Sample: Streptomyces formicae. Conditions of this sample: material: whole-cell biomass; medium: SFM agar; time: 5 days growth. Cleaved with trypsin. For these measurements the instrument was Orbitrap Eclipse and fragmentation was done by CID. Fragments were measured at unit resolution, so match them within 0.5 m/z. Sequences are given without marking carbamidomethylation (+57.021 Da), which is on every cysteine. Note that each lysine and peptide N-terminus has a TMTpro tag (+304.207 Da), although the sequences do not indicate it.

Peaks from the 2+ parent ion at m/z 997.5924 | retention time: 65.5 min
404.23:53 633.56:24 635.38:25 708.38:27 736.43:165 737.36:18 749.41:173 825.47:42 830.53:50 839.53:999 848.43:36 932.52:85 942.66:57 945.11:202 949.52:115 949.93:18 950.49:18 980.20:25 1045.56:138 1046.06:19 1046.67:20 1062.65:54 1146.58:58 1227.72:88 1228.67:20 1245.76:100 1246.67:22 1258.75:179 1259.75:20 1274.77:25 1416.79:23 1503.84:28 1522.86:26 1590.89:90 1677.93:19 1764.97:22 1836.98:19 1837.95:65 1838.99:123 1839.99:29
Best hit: VSSGTPVITVKPNS
Confidence: firm
Alternative assignments: none
Chemical formula: C76[13C]14H154N18[15N]4O27
Mass error: -0.1 ppm
Share of listed intensity explained: 83%
Protein: Electron transfer flavoprotein, alpha subunit (KY5_0896c, A0A291Q368)
Residues: 142-155
Species: Streptomyces formicae
Neutral mass: 1993.170 Da
Order not fixed by the main ion series: P6-V7, P12-N13
Interpreted peaks:
m/z 404.23: b1
m/z 635.38: b4
m/z 708.38: a5
m/z 736.43: b5
m/z 737.36: b5 13C
m/z 749.41: y4
m/z 830.53: y5-H2O
m/z 839.53: b11^2
m/z 848.43: y5
m/z 932.52: b7
m/z 945.11: b13^2
m/z 949.52: y6
m/z 1045.56: b8
m/z 1062.65: y7
m/z 1146.58: b9
m/z 1227.72: b10-H2O
m/z 1245.76: b10
m/z 1246.67: b10 13C
m/z 1258.75: y9
m/z 1259.75: y9 13C
m/z 1416.79: y11
m/z 1503.84: y12
m/z 1590.89: y13
m/z 1677.93: b11